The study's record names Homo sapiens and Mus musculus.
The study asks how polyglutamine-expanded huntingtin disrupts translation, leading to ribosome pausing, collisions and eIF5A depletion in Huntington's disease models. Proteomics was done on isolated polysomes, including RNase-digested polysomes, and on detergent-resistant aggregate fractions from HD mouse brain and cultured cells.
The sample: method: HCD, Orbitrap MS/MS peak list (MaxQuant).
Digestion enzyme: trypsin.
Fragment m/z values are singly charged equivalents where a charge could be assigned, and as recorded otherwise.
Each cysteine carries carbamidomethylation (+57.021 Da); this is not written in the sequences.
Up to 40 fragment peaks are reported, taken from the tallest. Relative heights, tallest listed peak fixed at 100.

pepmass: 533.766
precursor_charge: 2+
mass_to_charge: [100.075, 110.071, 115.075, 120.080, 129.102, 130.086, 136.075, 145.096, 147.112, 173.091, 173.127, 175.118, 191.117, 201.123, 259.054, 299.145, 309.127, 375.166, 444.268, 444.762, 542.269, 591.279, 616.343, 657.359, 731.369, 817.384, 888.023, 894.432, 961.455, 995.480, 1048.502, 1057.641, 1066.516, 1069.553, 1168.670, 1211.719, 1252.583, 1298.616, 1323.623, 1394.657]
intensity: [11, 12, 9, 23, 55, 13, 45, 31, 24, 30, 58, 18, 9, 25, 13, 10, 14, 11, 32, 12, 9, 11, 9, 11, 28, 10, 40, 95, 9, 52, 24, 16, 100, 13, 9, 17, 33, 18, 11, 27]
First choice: ATYDK(cr)LCK
Confidence: 0.90
Mods: crotonylation on K5; Monoisotopic mass: 1065.5165 Da; Matched intensity: 48%; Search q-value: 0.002; Protein's organism: Homo sapiens; Precursor neutral mass: 1065.517 Da; Stretches of unproven order: K5-C7
Assigned peaks: 129.102 y1-H2O; 130.086 y1-NH3; 136.075 Y immonium; 145.096 a2; 147.112 y1; 173.091 b2; 616.343 y4; 731.369 y5; 894.432 y6; 995.480 y7; 1066.516 prec